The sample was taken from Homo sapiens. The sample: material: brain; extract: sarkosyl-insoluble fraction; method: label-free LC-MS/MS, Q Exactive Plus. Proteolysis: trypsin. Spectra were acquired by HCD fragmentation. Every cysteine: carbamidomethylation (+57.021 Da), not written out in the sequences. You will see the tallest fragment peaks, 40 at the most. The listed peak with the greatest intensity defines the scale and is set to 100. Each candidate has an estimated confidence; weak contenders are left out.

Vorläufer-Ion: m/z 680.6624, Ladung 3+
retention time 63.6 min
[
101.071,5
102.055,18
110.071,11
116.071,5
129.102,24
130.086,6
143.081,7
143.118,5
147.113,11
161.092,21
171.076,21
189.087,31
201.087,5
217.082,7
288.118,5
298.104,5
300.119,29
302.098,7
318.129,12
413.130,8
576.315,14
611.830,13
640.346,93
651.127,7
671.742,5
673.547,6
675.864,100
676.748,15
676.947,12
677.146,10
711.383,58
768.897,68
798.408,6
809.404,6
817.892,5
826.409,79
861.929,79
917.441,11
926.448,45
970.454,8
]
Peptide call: TSEADDAAGAAAAAARPAPREA [0.90]
PTMs: none | Formula: C82H134N28O33 | Monoisotopic mass: 2038.9668 Da | Backbone bonds with an ion: 9 of 21 | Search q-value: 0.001 | Taxon: Homo sapiens | Peptide ends: one end was not made by the enzyme | Order not fixed by the main ion series: T1-S2, A8-G9, A11-R16, P17-A22
Fragment assignments:
- 102.06: imm. E
- 143.08: internal AA
- 161.09: a2
- 171.08: b2-H2O
- 189.09: b2
- 201.09: y2-H2O
- 217.08: internal SE
- 288.12: internal SEA
- 300.12: b3-H2O
- 302.10: internal ADD
- 318.13: b3
- 576.32: y12++
- 611.83: y13++
- 640.35: y6
- 675.86: y15++
- 711.38: y16++
- 768.90: y17++
- 817.89: y18-NH3++
- 826.41: y18++
- 861.93: y19++
- 917.44: y20-H2O++
- 926.45: y20++